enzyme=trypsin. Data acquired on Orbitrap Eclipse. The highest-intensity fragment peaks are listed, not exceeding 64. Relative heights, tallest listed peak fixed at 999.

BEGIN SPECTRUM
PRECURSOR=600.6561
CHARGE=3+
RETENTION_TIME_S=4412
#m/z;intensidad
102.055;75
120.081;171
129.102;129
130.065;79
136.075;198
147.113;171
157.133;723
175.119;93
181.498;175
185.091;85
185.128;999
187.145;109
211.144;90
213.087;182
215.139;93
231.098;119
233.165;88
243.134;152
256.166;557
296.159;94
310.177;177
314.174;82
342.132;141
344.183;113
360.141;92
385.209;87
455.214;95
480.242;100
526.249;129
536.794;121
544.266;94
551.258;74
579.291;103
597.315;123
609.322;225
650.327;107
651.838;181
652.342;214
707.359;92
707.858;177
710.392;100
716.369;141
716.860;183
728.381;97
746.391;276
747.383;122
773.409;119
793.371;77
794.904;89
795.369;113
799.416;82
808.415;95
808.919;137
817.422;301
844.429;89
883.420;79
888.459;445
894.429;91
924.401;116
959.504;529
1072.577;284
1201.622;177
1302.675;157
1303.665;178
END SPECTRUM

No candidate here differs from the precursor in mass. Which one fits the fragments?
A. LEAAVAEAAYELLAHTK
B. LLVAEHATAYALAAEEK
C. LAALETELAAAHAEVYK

C fits best.

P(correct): 99%
Ions assigned: imm E (102.06); y1-H2O (129.10); imm Y (136.08); y1 (147.11); a2 (157.13); b2 (185.13); internal ET-H2O (213.09); internal LE-CO (215.14); internal ET (231.10); internal LE (243.13); b3 (256.17); y5-H2O++ (296.16); y2 (310.18); internal ALE (314.17); internal ETE-H2O (342.13); internal LET (344.18); internal ETE (360.14); internal AALE (385.21); y10++ (536.79); y5 (609.32); y12++ (651.84); y12++ isotope (652.34); y13-H2O++ (707.36); y13-NH3++ (707.86); y13++ (716.37); b7 (728.38); y6 (746.39); y7-H2O (799.42); y15++ (808.42); y15++ isotope (808.92); y7 (817.42); y8 (888.46); y9 (959.50); y10 (1072.58); y11 (1201.62); y12 (1302.68)